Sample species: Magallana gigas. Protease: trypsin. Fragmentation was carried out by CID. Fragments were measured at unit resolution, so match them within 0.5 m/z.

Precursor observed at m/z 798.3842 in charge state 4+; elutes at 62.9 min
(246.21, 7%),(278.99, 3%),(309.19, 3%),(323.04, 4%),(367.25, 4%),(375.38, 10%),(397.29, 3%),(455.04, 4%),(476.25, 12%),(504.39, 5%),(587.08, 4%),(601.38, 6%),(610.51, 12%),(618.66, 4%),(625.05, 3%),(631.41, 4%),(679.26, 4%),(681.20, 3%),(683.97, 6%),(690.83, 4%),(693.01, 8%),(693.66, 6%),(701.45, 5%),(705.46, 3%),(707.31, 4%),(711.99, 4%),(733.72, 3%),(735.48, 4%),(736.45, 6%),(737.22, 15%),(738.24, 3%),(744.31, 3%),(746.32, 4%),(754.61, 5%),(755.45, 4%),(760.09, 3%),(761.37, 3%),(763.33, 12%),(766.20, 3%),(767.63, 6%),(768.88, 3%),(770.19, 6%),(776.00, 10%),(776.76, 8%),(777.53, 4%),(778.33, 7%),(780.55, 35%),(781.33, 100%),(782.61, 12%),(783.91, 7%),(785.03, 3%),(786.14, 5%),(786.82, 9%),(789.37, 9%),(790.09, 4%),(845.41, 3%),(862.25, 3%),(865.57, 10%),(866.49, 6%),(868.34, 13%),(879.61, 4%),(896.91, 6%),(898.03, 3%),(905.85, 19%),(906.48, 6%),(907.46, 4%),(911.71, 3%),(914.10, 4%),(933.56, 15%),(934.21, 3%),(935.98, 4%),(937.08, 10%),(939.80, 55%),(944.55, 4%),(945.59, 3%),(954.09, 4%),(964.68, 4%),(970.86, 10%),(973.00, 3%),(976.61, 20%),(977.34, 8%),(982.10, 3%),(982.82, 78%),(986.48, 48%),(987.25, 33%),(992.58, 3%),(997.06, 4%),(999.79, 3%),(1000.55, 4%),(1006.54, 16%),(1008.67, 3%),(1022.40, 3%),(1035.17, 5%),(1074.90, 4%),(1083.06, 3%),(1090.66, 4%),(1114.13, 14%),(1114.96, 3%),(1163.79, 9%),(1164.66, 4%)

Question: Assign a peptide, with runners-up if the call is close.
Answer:
1. STGTGKPM[Oxidation]EITGTHTEIDVPSAVEM[Oxidation]ITEAR - 0.98

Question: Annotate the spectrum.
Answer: 375.38 [y3] | 476.25 [y4] | 736.45 [y6] | 865.57 [y7] | 964.68 [y8] | 610.51 [y11^2] | 937.08 [b18^2] | 986.48 [b19^2] | 1114.13 [b22^2] | 1163.79 [b23^2] | 868.34 [b25^3] | 939.80 [b27^3] | 1006.54 [b29^3] | 982.82 [y27^3 or b28^3] | 866.49 [y7 isotope]

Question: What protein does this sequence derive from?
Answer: NAD(P) transhydrogenase, mitochondrial (CGI_10012611, K1QU53), residues 1078 to 1107; the same sequence is also encoded elsewhere (other genes: 1).

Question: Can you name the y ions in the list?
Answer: y3, y4, y6, y7, y8 and y11.